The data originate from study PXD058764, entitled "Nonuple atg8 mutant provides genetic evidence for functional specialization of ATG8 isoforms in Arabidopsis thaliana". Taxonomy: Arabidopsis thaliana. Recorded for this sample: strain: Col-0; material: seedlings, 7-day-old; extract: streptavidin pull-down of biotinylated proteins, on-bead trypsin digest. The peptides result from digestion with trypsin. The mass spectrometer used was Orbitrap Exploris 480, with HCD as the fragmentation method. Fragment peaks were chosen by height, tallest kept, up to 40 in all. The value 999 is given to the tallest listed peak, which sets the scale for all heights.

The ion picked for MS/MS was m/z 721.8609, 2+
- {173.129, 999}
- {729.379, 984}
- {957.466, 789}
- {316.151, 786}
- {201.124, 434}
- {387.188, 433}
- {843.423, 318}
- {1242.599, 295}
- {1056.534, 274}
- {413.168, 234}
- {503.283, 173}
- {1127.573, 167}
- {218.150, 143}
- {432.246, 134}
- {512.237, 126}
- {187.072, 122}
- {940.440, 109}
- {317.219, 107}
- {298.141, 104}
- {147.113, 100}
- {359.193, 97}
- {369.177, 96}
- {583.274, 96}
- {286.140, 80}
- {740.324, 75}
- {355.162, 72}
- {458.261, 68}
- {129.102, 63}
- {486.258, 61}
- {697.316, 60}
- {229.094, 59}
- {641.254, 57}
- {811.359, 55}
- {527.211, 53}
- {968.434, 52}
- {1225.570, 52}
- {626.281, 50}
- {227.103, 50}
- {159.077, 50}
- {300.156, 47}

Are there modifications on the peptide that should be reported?
No modification to report.

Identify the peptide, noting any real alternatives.
1. SLDAVNNPEADVAK	high

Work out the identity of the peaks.
a2 = 173.129 | y7 = 729.379 | y9 = 957.466 | b3 = 316.151 | b2 = 201.124 | b4 = 387.188 | y8 = 843.423 | y12 = 1242.599 | y10 = 1056.534 | int. PEAD = 413.168 | y5 = 503.283 | y11 = 1127.573 | y2 = 218.150 | y4 = 432.246 | int. PEADV = 512.237 | int. DA = 187.072 | b9 = 940.440 | y3 = 317.219 | b3-18 = 298.141 | y1 = 147.113 | a4 = 359.193 | b4-18 = 369.177 | b6-17 = 583.274 | int. DAV = 286.140 | a5 = 458.261 | y1-18 = 129.102 | b5 = 486.258 | b7-17 = 697.316 | int. NN = 229.094 | b12 = 1225.570 | int. PE = 227.103 | int. DA-28 = 159.077 | int. LDA = 300.156